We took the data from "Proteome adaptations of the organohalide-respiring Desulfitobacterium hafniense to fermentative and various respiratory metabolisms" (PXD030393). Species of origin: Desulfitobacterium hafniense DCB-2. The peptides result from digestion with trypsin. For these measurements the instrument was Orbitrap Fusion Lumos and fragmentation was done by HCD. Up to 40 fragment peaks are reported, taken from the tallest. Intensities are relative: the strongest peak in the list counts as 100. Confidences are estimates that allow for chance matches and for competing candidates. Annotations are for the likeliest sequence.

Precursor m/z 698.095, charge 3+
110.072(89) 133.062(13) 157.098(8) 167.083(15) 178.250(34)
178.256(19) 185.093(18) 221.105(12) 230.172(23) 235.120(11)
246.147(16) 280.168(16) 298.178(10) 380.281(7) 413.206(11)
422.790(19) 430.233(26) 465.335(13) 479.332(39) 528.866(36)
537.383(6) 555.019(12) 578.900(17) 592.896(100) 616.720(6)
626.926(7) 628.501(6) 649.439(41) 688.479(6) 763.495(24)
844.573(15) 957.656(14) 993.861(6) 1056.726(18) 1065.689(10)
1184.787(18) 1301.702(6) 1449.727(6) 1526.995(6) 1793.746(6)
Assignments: 133.062 y1 +N | 246.147 y2 +L | 430.233 y4 +PS | 688.479 b2 +[+229.1629]-K[+229.1629]T | 844.573 b4 +VG | 422.790 b4^2+ | 957.656 b5 +I | 479.332 b5^2+ | 1056.726 b6 +V | 528.866 b6^2+ | 1184.787 b7 +Q | 592.896 b7^2+ | 649.439 b8^2+ +I | 763.495 b10^2+ +VE | 413.206 y4-NH3 | 157.098 int VG | 167.083 int PS-H2O | 185.093 int PS | 235.120 int HP | 280.168 int PSL-H2O | 298.178 int PSL | 110.072 H immonium | 230.172 cleaved tag
Candidate peptides:
#1 [+229.1629]-K[+229.1629]TVGIVQIVEHPSLN	99%
PTMs: a TMT 6/10/11-plex tag on the N-terminus and a TMT 6/10/11-plex tag on K1; Chemical formula: C89[13C]8H164N22[15N]2O26; Intensity explained: 77%; Source protein: ABC transporter substrate-binding protein (Dhaf_4553, B8FWQ6); Neutral mass: 2091.263 Da; Specificity: one end was not made by the enzyme; Residues the ladder does not order: K1-T2, V3-G4, V9-E10, P12-S13